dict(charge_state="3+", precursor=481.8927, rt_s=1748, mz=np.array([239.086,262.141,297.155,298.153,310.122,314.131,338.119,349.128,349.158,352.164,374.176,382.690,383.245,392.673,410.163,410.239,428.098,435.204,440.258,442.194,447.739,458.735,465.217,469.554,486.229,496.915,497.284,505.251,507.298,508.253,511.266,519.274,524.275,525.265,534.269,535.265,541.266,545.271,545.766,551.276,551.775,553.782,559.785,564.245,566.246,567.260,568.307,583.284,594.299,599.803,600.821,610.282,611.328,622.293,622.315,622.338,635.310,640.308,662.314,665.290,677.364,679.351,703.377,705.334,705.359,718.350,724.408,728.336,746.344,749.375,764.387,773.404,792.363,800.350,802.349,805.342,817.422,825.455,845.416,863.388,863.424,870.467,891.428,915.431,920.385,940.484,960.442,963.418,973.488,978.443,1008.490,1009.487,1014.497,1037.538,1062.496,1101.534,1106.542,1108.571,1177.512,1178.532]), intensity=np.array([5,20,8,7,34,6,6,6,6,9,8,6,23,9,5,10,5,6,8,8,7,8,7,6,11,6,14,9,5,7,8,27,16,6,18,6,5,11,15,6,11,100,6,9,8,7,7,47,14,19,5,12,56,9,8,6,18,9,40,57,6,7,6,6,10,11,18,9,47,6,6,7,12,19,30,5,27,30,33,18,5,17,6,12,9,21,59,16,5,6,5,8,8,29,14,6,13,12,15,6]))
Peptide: C(pam)YPDRVDYVDK [0.99]
Matched intensity: 18%
Taxon: Homo sapiens
Measured neutral mass: 1442.656 Da
Annotated peaks: 262.14 = y(2) | 310.12 = a(2) | 338.12 = b(2) | 447.74 = y(7)(2+) | 505.25 = y(8)(2+) | 524.28 = y(4) | 545.27 = y(9)-NH3(2+) | 553.78 = y(9)(2+) | 635.31 = y(10)(2+) | 920.39 = b(7) | 1009.49 = y(8) | 1106.54 = y(9)
Another precursor seems to contribute: QDPSVLHTEEMR (3+), giving 435.20 = y(3) | 564.25 = y(4) | 665.29 = y(5) | 802.35 = y(6) | 1101.53 = y(9)

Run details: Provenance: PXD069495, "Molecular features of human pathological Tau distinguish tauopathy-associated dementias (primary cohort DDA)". organism=Homo sapiens. Sample conditions: material: cerebral cortex; clinical group: chronic traumatic encephalopathy; extract: sarkosyl-insoluble fraction. The proteins underwent trypsin digestion. Measurements were performed with timsTOF Pro as the instrument.